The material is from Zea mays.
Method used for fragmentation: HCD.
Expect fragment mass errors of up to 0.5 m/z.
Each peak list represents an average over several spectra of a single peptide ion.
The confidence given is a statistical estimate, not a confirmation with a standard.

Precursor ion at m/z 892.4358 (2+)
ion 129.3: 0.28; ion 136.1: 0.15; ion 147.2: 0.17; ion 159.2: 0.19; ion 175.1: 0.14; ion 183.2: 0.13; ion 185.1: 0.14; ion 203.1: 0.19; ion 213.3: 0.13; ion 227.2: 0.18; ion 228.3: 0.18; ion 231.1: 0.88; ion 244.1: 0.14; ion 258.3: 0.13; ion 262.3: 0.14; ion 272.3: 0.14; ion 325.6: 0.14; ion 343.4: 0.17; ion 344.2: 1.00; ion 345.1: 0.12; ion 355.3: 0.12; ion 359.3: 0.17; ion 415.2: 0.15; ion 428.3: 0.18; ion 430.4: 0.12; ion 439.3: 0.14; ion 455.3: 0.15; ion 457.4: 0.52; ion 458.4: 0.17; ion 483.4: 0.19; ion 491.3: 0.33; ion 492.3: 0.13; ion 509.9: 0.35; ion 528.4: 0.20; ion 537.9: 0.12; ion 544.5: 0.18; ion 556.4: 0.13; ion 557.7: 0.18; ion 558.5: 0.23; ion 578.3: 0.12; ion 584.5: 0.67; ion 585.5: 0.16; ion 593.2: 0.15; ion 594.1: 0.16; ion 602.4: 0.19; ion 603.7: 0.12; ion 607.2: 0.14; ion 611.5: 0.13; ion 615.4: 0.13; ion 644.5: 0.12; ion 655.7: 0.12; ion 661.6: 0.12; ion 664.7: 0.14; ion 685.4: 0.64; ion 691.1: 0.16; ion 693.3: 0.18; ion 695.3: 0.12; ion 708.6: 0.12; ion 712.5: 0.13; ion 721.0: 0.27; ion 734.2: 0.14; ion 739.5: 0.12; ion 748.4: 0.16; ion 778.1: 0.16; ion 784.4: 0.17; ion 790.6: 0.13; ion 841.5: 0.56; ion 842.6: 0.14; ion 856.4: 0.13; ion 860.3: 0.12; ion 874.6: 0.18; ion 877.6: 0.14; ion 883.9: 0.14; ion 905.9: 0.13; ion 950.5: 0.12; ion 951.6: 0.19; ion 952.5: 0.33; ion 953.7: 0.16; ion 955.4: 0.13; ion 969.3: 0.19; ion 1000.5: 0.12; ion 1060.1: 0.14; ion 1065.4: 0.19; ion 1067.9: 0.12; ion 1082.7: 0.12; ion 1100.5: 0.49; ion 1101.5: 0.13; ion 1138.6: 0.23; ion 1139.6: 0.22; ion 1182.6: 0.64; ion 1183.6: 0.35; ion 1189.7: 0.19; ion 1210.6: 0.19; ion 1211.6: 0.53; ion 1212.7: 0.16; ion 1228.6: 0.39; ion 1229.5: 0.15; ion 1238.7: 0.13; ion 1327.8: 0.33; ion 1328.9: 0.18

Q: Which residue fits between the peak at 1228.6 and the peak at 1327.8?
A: The spacing comes out at 99.2. That corresponds to valine (V), residue mass 99.1.

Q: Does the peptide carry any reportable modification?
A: No, none.

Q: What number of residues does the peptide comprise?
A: A total of 16 residues.

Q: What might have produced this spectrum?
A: TELLVQMQGVGHNDDK - secure

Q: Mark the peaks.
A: y1 = 147.2, a2 = 203.1, b2-H2O = 213.3, b2 = 231.1, y2 = 262.3, b3 = 344.2, y3-H2O = 359.3, b4-H2O = 439.3, b4 = 457.4, b4 M+1 = 458.4, y4 = 491.3, y4 M+1 = 492.3, a5 = 528.4, b5 = 556.4, y6 = 685.4, y13++ = 721.0, y7 = 784.4, y8 = 841.5, y8 M+1 = 842.6, y9-NH3 = 952.5, y9-NH3 M+1 = 953.7, b9 = 1000.5, y10 = 1100.5, y10 M+1 = 1101.5, b11-H2O = 1138.6, y11-H2O = 1210.6, y11-NH3 = 1211.6, y11-NH3 M+1 = 1212.7, y11 = 1228.6, y11 M+1 = 1229.5, y12 = 1327.8, y12 M+1 = 1328.9

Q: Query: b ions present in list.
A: b2, b3, b4, b5 and b9.

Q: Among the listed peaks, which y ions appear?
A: y1, y2, y4, y6, y7, y8, y10, y11, y12 and y13.

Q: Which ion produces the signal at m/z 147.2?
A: That's y1 at m/z 147.2, in other words the last residue (K), charge 1+.